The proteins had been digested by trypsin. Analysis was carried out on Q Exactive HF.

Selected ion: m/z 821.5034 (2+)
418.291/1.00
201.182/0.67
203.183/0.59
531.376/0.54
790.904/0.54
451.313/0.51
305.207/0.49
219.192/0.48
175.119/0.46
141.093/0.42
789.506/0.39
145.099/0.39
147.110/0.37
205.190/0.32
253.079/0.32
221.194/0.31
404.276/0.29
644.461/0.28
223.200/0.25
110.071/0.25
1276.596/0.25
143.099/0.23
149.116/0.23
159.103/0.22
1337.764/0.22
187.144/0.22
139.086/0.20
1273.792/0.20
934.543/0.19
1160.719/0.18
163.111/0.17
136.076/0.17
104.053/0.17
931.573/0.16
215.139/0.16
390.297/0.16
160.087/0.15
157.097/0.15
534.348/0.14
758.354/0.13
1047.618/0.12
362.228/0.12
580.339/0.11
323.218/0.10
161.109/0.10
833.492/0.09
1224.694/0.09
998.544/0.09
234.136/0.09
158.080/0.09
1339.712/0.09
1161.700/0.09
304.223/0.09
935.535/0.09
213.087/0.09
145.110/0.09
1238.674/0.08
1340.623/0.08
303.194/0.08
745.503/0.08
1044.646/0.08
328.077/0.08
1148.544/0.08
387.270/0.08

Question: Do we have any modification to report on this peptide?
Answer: Yes, record an iTRAQ 8-plex tag on the N-terminus, oxidation on M8 and an iTRAQ 8-plex tag on K9.

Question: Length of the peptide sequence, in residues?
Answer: The peptide has 9 residues.

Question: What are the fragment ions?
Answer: 104.05 (M immonium) | 305.21 (whole tag) | 390.30 (a1) | 418.29 (b1) | 451.31 (y1) | 531.38 (b2) | 534.35 (y2-CH4SO) | 580.34 (y2-H2O) | 644.46 (b3) | 745.50 (b4) | 833.49 (y5-CH4SO) | 931.57 (b6) | 934.54 (y6-CH4SO) | 998.54 (y6) | 1044.65 (b7) | 1047.62 (y7-CH4SO) | 1224.69 (y8)

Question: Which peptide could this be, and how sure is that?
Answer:
1. [iTRAQ8plex]-ILITGEIM[Oxidation]K[iTRAQ8plex], very strong

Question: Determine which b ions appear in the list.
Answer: b1, b2, b3, b4, b6 and b7.

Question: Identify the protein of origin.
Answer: CREG-like beta-barrel domain-containing protein (C7M84_014712, A0A3R7QH46), residues 194 to 202.

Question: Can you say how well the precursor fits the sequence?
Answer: The error is -4.5 ppm, given a calculated m/z of 821.5071.

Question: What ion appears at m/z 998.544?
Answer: Peak m/z 998.544 -> y6: the last 6 residues (TGEIMK), charge 1+.